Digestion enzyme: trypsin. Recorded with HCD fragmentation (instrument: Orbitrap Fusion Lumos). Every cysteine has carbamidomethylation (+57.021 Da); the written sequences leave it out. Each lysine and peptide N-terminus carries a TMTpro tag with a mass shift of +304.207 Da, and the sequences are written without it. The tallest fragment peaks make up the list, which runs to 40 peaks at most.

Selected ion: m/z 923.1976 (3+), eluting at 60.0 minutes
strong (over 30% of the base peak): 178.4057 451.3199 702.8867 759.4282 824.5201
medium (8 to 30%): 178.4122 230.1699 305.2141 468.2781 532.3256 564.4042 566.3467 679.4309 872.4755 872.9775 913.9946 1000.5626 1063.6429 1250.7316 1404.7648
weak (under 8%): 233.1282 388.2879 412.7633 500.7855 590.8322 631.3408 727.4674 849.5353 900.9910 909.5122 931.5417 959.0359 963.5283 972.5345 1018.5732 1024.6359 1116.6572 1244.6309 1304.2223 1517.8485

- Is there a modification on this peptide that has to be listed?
  No modifications to list.

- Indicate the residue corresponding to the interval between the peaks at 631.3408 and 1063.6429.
  The peaks are 432.3021 apart, matching lysine (K) with a TMTpro tag with residue mass 432.3021.

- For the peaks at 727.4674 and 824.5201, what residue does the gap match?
  Measured gap 97.0527 versus residue mass 97.0528: a match to proline (P).

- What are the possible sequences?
  #1 YYKPEDLPETVPYLK - 99%

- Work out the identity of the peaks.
  cleaved tag at 305.21, y4++ at 412.76, y1 at 451.32, b1 at 468.28, b3++ at 532.33, y2 at 564.40, b2 at 631.34, b6++ at 702.89, y3 at 727.47, b7++ at 759.43, y4 at 824.52, b9++ at 872.48, b9++ M+1 at 872.98, b10-H2O++ at 913.99, b11-H2O++ at 963.53, b11++ at 972.53, y6 at 1024.64, b3 at 1063.64, y8 at 1250.73, b6 at 1404.76, b7 at 1517.85